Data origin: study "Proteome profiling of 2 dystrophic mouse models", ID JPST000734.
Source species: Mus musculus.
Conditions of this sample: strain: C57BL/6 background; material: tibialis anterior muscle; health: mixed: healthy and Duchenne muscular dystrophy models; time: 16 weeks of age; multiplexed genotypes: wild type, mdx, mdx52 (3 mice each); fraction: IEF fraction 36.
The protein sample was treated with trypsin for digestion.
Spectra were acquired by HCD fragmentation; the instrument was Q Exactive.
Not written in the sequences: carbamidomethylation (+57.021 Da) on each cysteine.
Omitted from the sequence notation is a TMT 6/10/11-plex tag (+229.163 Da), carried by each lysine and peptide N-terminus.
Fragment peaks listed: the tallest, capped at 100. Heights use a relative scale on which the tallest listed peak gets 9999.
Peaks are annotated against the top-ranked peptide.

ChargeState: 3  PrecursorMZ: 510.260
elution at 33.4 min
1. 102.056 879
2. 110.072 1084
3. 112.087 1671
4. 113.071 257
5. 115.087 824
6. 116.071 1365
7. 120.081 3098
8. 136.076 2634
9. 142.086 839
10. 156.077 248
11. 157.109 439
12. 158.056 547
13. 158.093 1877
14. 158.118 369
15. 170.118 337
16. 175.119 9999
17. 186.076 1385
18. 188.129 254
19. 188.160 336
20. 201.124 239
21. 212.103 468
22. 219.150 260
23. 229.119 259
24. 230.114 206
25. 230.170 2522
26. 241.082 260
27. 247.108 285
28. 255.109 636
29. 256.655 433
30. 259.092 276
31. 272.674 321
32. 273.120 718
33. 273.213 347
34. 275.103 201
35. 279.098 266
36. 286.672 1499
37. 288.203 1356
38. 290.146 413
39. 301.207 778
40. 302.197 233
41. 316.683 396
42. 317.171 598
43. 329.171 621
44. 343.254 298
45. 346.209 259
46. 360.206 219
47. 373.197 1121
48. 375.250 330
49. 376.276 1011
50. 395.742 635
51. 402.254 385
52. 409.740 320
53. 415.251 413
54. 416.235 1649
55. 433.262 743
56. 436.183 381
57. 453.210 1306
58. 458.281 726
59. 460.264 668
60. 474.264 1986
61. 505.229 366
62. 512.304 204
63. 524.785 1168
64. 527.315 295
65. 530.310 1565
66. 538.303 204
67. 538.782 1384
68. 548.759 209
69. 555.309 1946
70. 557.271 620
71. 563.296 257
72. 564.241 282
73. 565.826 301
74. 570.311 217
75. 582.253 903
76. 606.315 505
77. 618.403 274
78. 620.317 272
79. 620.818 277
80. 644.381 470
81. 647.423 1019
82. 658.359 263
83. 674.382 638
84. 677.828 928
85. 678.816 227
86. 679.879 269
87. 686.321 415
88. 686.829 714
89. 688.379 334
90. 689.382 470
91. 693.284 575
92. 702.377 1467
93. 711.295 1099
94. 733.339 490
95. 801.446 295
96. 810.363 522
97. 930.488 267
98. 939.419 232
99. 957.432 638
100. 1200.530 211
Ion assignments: y1 +R at 175.119, y2 +D at 290.146, y3 +Y at 453.210, y4 +E at 582.253, y5 +E at 711.295, y6 +V at 810.363, y7 +F at 957.432, y8^2 +R at 557.271, b1 +A at 301.207, b2 +D at 416.235, b3^2 +R at 286.672, b4^2 +F at 360.206, b5^2 +V at 409.740, b6^2 +E at 474.264, b7^2 +E at 538.782, b8^2 +Y at 620.317, b9^2 +D at 677.828, y1-18 at 157.109, y1-17 at 158.093, y2-17 at 273.120, y3-17 at 436.183, y4-18 at 564.241, y5-18 at 693.284, y7-18 at 939.419, y8-17^2 at 548.759, b3-17 at 555.309, b4-17 at 702.377, b5-17 at 801.446, b6-17 at 930.488, a1 at 273.213, int. VE-28 at 201.124, int. VE at 229.119, int. EE-18 at 241.082, int. EE at 259.092, int. YD at 279.098, int. FVEE at 505.229, immonium E at 102.056, immonium R-17 at 112.087, immonium F at 120.081, immonium Y at 136.076, whole tag at 230.170, b8^2 iso1 at 620.818
Possible sequences: {"ADRFVEEYDR": "99%"}
Monoisotopic mass: 1527.7521 Da
Explained intensity: 60%
Observed mass: 1527.758 Da
Order taken from the database: none